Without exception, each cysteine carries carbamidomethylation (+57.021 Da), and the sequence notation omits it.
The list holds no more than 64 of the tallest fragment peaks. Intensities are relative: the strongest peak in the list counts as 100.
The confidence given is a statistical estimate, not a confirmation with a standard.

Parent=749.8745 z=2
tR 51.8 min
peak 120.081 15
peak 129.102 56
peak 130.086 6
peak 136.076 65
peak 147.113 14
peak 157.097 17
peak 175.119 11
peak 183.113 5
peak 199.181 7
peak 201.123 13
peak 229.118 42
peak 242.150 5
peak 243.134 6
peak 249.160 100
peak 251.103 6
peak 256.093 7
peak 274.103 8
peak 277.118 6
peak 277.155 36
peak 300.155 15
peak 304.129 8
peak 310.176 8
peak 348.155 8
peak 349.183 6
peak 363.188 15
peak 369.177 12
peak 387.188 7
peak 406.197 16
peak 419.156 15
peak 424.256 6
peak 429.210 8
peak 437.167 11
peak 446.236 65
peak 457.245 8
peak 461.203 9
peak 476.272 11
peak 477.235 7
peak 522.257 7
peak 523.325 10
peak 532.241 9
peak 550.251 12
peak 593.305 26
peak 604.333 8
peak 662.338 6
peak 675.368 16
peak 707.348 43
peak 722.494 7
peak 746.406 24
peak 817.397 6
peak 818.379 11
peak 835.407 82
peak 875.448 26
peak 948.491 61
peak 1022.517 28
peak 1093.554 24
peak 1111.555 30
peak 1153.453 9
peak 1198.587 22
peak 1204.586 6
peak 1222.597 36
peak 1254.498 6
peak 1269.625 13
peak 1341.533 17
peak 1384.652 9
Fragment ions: [(249.160, "a2"), (136.076, "Y immonium"), (129.102, "y1-H2O"), (1222.597, "y11"), (277.155, "b2"), (1022.517, "y9"), (875.448, "y8"), (746.406, "y7"), (1093.554, "y10"), (675.368, "y6"), (406.197, "b3"), (363.188, "y3"), (120.081, "F immonium"), (147.113, "y1"), (476.272, "y4"), (604.333, "y5"), (348.155, "int. EAF"), (477.235, "b4"), (130.086, "y1-NH3"), (1204.586, "y11-H2O")]
Assignment: YIEAFEAAQISEK - secure, 99%
Chemical formula: C68H103N15O23 | Calculated mass: 1497.7351 Da | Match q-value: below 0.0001 | Source protein: Large ribosomal subunit protein bL19 (rplS, A0AA86AN51) | Neutral mass: 1497.734 Da
Looks chimeric with: IDASYIQNFPSSR (2+), giving y1 175.119, b2 229.118, b3 300.155, y3 349.183, b4 387.188, y4 446.236, b5 550.251, y5 593.305, y6 707.348, y7 835.407, y8 948.491, y9 1111.555, y10 1198.587, y11 1269.625, y12 1384.652

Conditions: The study covers Sulfurospirillum multivorans and Sulfurospirillum cavolei NBRC 109482. The sample: material: cells; extract: crude extract, short SDS gel cleanup. Peptides were generated by digestion with trypsin. Fragment spectra were generated by HCD and measured on Orbitrap Fusion.